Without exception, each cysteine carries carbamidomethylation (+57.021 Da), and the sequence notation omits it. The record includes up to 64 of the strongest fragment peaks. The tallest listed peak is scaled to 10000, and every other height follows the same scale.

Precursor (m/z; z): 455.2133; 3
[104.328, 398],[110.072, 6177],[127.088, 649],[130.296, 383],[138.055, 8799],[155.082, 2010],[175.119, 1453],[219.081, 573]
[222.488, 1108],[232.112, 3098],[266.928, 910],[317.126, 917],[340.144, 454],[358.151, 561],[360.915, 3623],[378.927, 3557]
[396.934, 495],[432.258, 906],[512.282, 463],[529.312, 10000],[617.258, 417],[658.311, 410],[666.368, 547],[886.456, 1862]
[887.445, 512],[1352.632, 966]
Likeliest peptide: AM(ox)CVGYHPGTVR, probability 0.99
Elemental formula: C57H90N18O17S2
Precursor mass error: +0.6 ppm
Share of listed intensity explained: 50%
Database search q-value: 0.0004
Source protein: Uncharacterized protein (SMACR_05203, A0A8S8ZNV6)
Residues: 338-349
Organism: Sordaria macrospora
Neutral mass: 1362.618 Da
Order taken from the database: A1-M2, C3-V4, G5-Y6, G9-V11
Fragment ions:
110.07  H immonium
155.08  b2-CH4SO
175.12  y1
219.08  b2
317.13  internal CVG
358.15  internal GYH
432.26  y4
512.28  y5-NH3
529.31  y5
666.37  y6
886.46  y8

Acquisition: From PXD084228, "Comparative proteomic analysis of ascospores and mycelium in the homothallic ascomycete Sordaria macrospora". The sample was prepared from Sordaria macrospora. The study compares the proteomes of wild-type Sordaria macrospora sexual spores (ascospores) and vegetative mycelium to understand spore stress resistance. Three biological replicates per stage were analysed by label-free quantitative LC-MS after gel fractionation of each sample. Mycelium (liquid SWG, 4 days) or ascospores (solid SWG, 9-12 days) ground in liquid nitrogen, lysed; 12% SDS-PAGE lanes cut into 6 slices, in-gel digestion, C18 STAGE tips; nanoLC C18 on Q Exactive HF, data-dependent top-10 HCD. Sample conditions: genotype: wild type; medium: SWG medium. Digestion of the proteins employed trypsin. The fragmentation method was HCD, and the measurements were made on Q Exactive HF.